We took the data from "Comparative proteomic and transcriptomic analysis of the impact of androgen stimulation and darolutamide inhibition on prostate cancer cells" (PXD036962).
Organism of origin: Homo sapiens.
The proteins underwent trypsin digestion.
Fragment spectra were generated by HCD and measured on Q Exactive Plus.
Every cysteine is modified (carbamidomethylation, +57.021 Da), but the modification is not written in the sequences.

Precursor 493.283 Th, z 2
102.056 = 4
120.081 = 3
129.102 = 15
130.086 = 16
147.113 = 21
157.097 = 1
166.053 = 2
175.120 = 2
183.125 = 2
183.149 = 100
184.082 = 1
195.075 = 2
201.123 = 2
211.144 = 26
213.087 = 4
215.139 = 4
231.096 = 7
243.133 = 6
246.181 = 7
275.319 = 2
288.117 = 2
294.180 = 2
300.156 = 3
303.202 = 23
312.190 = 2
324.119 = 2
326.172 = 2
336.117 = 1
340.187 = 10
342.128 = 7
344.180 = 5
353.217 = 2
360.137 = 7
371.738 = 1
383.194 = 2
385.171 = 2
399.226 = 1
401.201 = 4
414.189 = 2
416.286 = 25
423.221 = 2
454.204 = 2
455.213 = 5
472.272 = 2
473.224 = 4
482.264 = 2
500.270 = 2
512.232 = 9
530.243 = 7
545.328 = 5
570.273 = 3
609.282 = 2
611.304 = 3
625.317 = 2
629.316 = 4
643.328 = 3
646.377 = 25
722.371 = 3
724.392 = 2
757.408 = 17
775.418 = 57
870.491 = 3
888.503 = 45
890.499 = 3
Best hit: PLETELGVK [near certain]
Modified residues: none
Molecular formula: C44H76N10O15
Backbone bonds with an ion: 8 of 8
Organism: Homo sapiens
Neutral mass: 984.551 Da
Order not fixed by the main ion series: none
Assignments:
imm. E: 102.056
y1-H2O: 129.102
y1-NH3: 130.086
y1: 147.113
int. GV: 157.097
a2: 183.149
b2: 211.144
int. ET-H2O: 213.087
int. LE-CO: 215.139
int. ET: 231.096
int. LE: 243.133
y2: 246.181
int. ELG: 300.156
y3: 303.202
a3: 312.190
int. LET-H2O: 326.172
b3: 340.187
int. ETE-H2O: 342.128
int. LET: 344.180
int. ETE: 360.137
int. ELGV: 399.226
int. TELG: 401.201
y4: 416.286
b4-H2O: 423.221
int. LETE: 473.224
y5: 545.328
b5: 570.273
y6: 646.377
b7-H2O: 722.371
y7-H2O: 757.408
y7: 775.418
y8-H2O: 870.491
y8: 888.503